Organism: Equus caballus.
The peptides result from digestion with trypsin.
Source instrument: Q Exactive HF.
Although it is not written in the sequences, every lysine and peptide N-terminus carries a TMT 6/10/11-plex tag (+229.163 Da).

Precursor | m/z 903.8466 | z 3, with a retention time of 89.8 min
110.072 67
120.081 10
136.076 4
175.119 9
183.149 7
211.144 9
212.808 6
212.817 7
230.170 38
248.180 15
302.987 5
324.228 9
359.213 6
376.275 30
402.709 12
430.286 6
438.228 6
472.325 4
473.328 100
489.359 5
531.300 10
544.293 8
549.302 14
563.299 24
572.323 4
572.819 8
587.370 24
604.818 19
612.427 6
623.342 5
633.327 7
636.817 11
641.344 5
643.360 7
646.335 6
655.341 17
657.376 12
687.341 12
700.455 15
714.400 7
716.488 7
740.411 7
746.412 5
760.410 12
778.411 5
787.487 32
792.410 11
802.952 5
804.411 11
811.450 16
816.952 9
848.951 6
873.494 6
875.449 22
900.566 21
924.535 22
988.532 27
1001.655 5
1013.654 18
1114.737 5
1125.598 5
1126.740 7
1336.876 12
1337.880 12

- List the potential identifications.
  ENALM[Oxidation]ALHM[Oxidation]TPLLLLSLNPK
Estimated confidence: 99%

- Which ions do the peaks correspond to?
  y1 376.28, y2 473.33, y3 587.37, y4 700.46, y5 787.49, y6 900.57, y7 1013.65, y8 1126.74, y10 1336.88, b1 359.21, b3 544.29, b4 657.38, b5 804.41, b6 875.45, b7 988.53, b8 1125.60, b8++ 563.30, b9++ 636.82, b10++ 687.34, b12++ 792.41, b13++ 848.95, b5-CH4SO 740.41, b6-CH4SO 811.45, b7-CH4SO 924.54, int. PL-CO 183.15, int. PL 211.14, int. PLL 324.23, H immonium 110.07, whole tag 230.17, y10 isotope 1337.88

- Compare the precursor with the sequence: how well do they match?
  Expected m/z 903.8531; deviation -7.2 ppm.

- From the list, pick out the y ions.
  y1, y2, y3, y4, y5, y6, y7, y8 and y10.

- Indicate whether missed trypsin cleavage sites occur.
  No, none.